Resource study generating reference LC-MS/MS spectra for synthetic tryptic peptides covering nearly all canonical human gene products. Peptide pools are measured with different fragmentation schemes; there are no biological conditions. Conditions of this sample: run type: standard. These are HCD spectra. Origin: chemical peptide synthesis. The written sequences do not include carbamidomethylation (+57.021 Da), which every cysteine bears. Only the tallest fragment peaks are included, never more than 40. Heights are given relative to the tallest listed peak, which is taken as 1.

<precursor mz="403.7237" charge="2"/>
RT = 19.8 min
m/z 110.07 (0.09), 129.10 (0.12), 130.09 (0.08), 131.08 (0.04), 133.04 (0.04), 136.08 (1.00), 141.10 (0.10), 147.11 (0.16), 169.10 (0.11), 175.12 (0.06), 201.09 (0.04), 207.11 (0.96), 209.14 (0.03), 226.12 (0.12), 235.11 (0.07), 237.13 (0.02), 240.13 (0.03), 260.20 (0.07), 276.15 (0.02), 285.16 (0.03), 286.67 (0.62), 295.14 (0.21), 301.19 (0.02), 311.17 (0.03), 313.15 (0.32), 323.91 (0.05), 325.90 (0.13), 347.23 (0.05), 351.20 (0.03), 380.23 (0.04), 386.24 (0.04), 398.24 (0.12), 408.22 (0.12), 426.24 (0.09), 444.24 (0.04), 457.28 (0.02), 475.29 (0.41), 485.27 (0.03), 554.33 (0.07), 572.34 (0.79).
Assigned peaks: 129.10 y1-H2O, 130.09 y1-NH3, 136.08 Imm-Y, 141.10 int PA-CO, 147.11 y1, 169.10 int PA, 207.11 a2, 226.12 int PAG, 235.11 b2, 260.20 y2, 286.67 y6^2+, 313.15 int PAGS, 347.23 y3, 386.24 y4-H2O, 426.24 int PAGSI, 457.28 y5-H2O, 475.29 y5, 554.33 y6-H2O, 572.34 y6
Best hit: AYPAGSIK
Probability correct: 99%
Mods: none
Elemental formula: C37H59N9O11
Error: -0.7 ppm
Observed mass: 805.433 Da
Residues the ladder does not order: A1-Y2, A4-G5